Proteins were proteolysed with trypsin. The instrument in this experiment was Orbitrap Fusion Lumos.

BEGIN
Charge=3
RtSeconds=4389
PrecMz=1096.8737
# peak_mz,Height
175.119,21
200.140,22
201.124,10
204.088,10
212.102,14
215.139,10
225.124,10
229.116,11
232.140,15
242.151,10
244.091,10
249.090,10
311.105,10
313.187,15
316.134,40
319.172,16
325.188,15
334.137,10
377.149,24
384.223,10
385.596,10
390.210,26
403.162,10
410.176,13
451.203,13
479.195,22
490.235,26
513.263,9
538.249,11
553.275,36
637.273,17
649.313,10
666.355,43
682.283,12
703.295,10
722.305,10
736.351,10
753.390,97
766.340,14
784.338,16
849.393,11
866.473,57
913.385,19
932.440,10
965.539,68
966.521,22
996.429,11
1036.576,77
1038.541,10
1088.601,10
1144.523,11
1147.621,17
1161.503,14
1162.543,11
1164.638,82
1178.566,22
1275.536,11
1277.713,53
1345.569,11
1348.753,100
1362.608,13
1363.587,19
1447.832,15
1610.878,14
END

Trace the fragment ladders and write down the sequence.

Precursor m/z 1096.8737, charge 3+, neutral mass 3287.599 Da.

y ladder (C-terminus first), start = water + proton (19.018):
y1 175.119: +156.101 = R
y2 232.140: +57.021 = G
y3 319.172: +87.032 = S
y4 390.210: +71.038 = A
y5 553.275: +163.065 = Y
y6 666.355: +113.080 = L/I
y7 753.390: +87.035 = S
y8 866.473: +113.083 = L/I
y9 965.539: +99.066 = V
y10 1036.576: +71.037 = A
y11 1164.638: +128.062 = Q
y12 1277.713: +113.075 = L/I
y13 1348.753: +71.040 = A
y14 1447.832: +99.079 = V
y15 1610.878: +163.046 = Y
Intact peptide (MH+) less the final y ion: 1677.73 = a gap that this step does not resolve

b ions read from the N-terminal end; the starting point is a proton (1.007):
b2 249.090: +248.083 = possibly M(+15.99) + T
b3 377.149: +128.059 = Q
b4 490.235: +113.086 = L/I
b5 637.273: +147.038 = M(+15.99)
b6 784.338: +147.065 = F
b7 913.385: +129.047 = E
b9 1161.503: +248.118 = possibly F + T

From b 1161.503, y 1610.878 and the neutral mass: 517.23 = a gap that this step does not resolve

That gives [248.083 Da]QLM[+15.9949]FE[248.118 Da][517.23 Da]YVALQAVLSLYASGR; these steps do not settle the rest. Read L as L or I.

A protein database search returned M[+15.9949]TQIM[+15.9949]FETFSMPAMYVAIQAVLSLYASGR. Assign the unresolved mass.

Gap 248.083 -> M[+15.9949]T (248.083)
Gap 248.118 -> TF (248.116)
Gap 517.23 -> SMPAM (517.203)
The peptide's calculated mass is 3287.574 Da.

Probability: 99%
What each peak is: y1+ at 175.119, y2+ at 232.140, y3+ at 319.172, y4+ at 390.210, y5+ at 553.275, y6+ at 666.355, y7+ at 753.390, y8+ at 866.473, y9+ at 965.539, y10+ at 1036.576, y11+ at 1164.638, y12+ at 1277.713, y13+ at 1348.753, y14+ at 1447.832, y15+ at 1610.878, b2+ at 249.090, b3+ at 377.149, b4+ at 490.235, b5+ at 637.273, b6+ at 784.338, b7+ at 913.385, b9+ at 1161.503, y7-NH3+ at 736.351, y11-NH3+ at 1147.621, b6-H2O+ at 766.340, b8-H2O+ at 996.429, int(LS) at 201.124, int(QI) at 242.151, int(AIQ) at 313.187, int(SMP) at 316.134, int(AIQA) at 384.223